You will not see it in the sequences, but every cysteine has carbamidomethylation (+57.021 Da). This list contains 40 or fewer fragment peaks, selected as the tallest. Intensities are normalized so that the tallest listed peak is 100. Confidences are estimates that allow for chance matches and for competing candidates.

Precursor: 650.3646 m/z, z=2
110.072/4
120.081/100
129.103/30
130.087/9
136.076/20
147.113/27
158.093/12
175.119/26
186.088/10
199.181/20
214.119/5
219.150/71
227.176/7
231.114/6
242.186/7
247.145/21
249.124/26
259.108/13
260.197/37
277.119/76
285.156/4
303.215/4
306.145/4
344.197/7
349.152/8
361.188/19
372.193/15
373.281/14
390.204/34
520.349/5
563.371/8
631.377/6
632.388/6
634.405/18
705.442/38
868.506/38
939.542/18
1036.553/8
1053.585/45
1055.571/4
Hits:
* FVNAYAAFLKR | 99%
Theoretical neutral mass: 1298.7135 Da; Matched intensity: 58%; Bonds covered: 8 of 10; Protein match: 40S ribosomal protein S19 (NCU07826, Q7SBD8); Location: 15-25; Species: Neurospora crassa; Neutral mass: 1298.715 Da; Order taken from the database: F1-V2, F8-L9
Explained peaks: y1 175.119 | y2 303.215 | y4 563.371 | y5 634.405 | y6 705.442 | y7 868.506 | y8 939.542 | y9 1053.585 | b2 247.145 | b3 361.188 | y1-NH3 158.093 | y9-NH3 1036.553 | a2 219.150 | internal NA 186.088 | internal VN 214.119 | internal LK 242.186 | internal VNA 285.156 | internal AYA 306.145 | internal NAY 349.152 | imm. F 120.081 | imm. Y 136.076

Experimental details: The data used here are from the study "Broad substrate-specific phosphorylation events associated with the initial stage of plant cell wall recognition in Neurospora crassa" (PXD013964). Taxon: Neurospora crassa. Conditions of this sample: strain: FGSC 2489; genotype: wild type; medium: Vogel's salts, pre-grown on 2% sucrose; treatment: cellobiose; dose: 0.5%; time: 2 minute. Cleaved with trypsin. Data acquired on Q Exactive.